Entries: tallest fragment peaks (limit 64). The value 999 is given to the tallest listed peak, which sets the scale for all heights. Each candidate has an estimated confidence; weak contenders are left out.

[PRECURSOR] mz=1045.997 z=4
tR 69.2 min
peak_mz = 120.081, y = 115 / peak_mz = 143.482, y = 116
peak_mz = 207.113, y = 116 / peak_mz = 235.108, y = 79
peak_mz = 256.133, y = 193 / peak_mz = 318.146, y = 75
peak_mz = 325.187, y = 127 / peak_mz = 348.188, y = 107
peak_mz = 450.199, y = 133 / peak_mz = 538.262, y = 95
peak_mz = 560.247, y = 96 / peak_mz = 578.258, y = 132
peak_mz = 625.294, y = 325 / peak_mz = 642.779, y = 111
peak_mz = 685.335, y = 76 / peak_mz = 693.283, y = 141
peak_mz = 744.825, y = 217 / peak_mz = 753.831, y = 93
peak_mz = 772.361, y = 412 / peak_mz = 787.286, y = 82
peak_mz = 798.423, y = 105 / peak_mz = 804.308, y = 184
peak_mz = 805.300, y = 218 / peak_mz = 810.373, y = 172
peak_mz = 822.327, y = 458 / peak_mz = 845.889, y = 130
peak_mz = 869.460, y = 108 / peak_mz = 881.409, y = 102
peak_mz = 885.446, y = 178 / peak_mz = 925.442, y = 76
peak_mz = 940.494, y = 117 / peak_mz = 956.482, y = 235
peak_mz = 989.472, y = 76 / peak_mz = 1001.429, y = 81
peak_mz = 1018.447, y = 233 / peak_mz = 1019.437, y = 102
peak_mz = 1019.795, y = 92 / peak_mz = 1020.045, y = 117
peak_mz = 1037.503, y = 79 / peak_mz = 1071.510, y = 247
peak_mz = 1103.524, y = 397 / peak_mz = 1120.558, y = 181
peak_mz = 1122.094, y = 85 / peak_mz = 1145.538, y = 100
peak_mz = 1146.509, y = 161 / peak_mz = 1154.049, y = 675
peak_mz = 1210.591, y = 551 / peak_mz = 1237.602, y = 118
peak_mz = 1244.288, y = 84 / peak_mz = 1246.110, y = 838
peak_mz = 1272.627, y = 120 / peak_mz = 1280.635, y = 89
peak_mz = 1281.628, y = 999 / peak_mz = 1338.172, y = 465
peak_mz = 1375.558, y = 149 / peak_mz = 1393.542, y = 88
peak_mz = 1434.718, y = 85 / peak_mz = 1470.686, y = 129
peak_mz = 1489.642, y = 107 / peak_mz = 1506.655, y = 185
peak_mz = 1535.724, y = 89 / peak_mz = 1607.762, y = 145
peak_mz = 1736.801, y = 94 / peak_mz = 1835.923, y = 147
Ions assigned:
y3 +NSK 348.19
y4 +W[+3.9949] 538.26
y5 +S 625.29
y6 +F 772.36
y7 +L 885.45
y8 +A 956.48
y9 +D 1071.51
y13 1470.69
y15 +EH 1736.80
y16^2+ +I 925.44
y17^2+ +Q 989.47
y19^2+ +DI 1103.52
y20^2+ +T 1154.05
y21^2+ +L 1210.59
y22^2+ +A 1246.11
y23^2+ +A 1281.63
y24^2+ +I 1338.17
y30^3+ 1120.56
b2 +SF 235.11
b4 +NT 450.20
b5 +Q 578.26
b6 +D 693.28
b7 +E 822.33
b9 +PV 1018.45
b10 +Q 1146.51
b13 +C[+57.0215]SL 1506.66
y11-H2O 1280.64
y18-NH3^2+ 1037.50
y20-NH3^2+ 1145.54
y22-NH3^2+ 1237.60
y23-H2O^2+ 1272.63
b5-H2O 560.25
b7-NH3 805.30
b9-NH3 1001.43
b12-H2O 1375.56
a2 207.11
int. PVQ 325.19
int. PVQC[+57.0215]SL 685.34
immonium F 120.08
First choice: SFNTQDEPVQC[+57.0215]SLIAALTDIQIEHGDQVDALFSW[+3.9949]NSK (0.90)
Modified residues: carbamidomethylation on C11 and oxidation to kynurenine on W34
Monoisotopic mass: 4179.9695 Da
Explained intensity: 76%

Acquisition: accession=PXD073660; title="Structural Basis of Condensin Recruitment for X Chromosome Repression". Source organism: Caenorhabditis elegans. Experimental condition: treatment: BS3 cross-linking; dose: 0.5 mM BS3; extract: in-gel trypsin digest of cross-linked bands. Protein cleavage by trypsin. What were the spectra measured on? Orbitrap Ascend.